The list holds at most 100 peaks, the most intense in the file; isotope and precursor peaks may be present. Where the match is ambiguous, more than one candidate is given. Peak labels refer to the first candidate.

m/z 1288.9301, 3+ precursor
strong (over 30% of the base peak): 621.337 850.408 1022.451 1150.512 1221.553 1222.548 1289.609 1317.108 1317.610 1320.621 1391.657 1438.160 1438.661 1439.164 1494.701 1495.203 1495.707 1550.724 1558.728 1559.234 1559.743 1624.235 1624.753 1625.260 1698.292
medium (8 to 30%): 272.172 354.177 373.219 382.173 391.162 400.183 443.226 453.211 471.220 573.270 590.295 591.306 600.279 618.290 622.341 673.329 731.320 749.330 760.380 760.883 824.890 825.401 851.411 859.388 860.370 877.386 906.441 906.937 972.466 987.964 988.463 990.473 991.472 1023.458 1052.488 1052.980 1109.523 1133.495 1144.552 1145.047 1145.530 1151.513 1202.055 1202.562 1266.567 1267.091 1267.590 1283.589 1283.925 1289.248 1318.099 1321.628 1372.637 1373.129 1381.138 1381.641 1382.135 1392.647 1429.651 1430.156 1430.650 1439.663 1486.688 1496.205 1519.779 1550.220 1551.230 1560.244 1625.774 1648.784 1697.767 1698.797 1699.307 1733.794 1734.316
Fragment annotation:
* 272.17 = y2 +PR
* 373.22 = y3 +T
* 621.34 = y5 +FT
* 850.41 = y7 +ND
* 1022.45 = y9 +GD
* 1150.51 = y10 +Q
* 1221.55 = y11 +A
* 1320.62 = y12 +V
* 1391.66 = y13 +A
* 760.38 = y14++ +K
* 1648.78 = y15 +E
* 906.44 = y16++ +Y
* 987.96 = y17++ +Y
* 1052.49 = y18++ +E
* 1144.55 = y20++ +AL
* 1202.06 = y21++ +D
* 1266.57 = y22++ +E
* 1317.11 = y23++ +T
* 1381.14 = y24++ +Q
* 1438.16 = y25++ +N
* 1494.70 = y26++ +L
* 1558.73 = y27++ +Q
* 1624.24 = y28++ +M
* 1697.77 = y29++ +F
* 400.18 = b5
* 471.22 = b6 +A
* 618.29 = b7 +F
* 749.33 = b8 +M
* 877.39 = b9 +Q
* 990.47 = b10 +L
* 1133.50 = y10-NH3
* 1372.64 = y24-NH3++
* 1429.65 = y25-NH3++
* 1550.22 = y27-NH3++
* 382.17 = b5-H2O
* 453.21 = b6-H2O
* 600.28 = b7-H2O
* 731.32 = b8-H2O
* 859.39 = b9-H2O
* 860.37 = b9-NH3
* 972.47 = b10-H2O
* 443.23 = a6
* 590.30 = a7
* 391.16 = internal-GDAF
* 622.34 = y5 M+1
* 760.88 = y14++ M+1
* 851.41 = y7 M+1
* 906.94 = y16++ M+1
* 988.46 = y17++ M+1
* 991.47 = b10 M+1
* 1023.46 = y9 M+1
* 1145.05 = y20++ M+1
* 1151.51 = y10 M+1
* 1202.56 = y21++ M+1
* 1222.55 = y11 M+1
* 1317.61 = y23++ M+1
* 1321.63 = y12 M+1
* 1373.13 = y24-NH3++ M+1
* 1381.64 = y24++ M+1
* 1382.14 = y24++ M+2
* 1430.16 = y25-NH3++ M+1
* 1430.65 = y25-NH3++ M+2
* 1438.66 = y25++ M+1
* 1439.16 = y25++ M+2
* 1439.66 = y25++ M+3
* 1495.20 = y26++ M+1
* 1495.71 = y26++ M+2
* 1496.21 = y26++ M+3
* 1550.72 = y27-NH3++ M+1
* 1551.23 = y27-NH3++ M+2
* 1559.23 = y27++ M+1
* 1559.74 = y27++ M+2
* 1560.24 = y27++ M+3
Peptide call: GGIGDAFMQLNQTEDALEYYEKAVAQGDNDFTTPR
Estimated confidence: almost certain
Chemical formula: C167H250N44O60S; Intensity explained: 79%; Backbone bonds with an ion: 25 of 34; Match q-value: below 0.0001; Residues the ladder does not order: G1-D5, A16-L17, G27-D28, N29-D30, F31-T32, P34-R35

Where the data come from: The study covers Cellulophaga lytica and Pseudosulfitobacter pseudonitzschiae. Recorded for this sample: material: cells from agar colonies; medium: RMAR agar (1.2% agar). Cleaved with trypsin. Peptides were fragmented with HCD and the spectra were recorded on Orbitrap Exploris 480.